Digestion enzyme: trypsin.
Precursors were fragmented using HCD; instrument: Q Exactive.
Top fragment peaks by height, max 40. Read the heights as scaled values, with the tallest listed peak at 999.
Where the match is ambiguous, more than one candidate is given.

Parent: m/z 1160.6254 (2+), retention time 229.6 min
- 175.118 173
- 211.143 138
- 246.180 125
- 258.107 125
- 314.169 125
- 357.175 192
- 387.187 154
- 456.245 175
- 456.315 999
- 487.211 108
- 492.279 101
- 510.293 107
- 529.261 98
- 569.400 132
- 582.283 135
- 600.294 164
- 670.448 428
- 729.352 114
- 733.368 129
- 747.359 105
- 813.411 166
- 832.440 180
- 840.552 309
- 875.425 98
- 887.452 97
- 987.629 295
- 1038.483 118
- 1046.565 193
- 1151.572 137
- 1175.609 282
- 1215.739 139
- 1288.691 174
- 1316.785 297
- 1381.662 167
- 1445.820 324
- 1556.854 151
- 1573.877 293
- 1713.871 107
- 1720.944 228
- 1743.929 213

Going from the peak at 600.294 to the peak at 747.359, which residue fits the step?
Here the gap is 147.065, a match for phenylalanine (F) with its residue mass of 147.068.

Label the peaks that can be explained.
int(LP) = 211.143; y2 = 246.180; int(QE) = 258.107; int(IGTD) = 387.187; y4 = 456.315; b6 = 529.261; y5 = 569.400; b7-H2O = 582.283; b7 = 600.294; y6 = 670.448; b8-H2O = 729.352; b8 = 747.359; y8 = 840.552; b9 = 875.425; y9 = 987.629; y11 = 1215.739; y12 = 1316.785; y13 = 1445.820; y14-NH3 = 1556.854; y14 = 1573.877; y15 = 1720.944

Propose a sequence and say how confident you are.
AAIGTDAFQETDIFGITLPIVK (99%)

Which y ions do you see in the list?
y2, y4, y5, y6, y8, y9, y11, y12, y13, y14 and y15.

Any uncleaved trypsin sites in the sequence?
There are none.

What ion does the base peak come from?
m/z 456.315, ion y4, the last 4 residues (PIVK), charge 1+.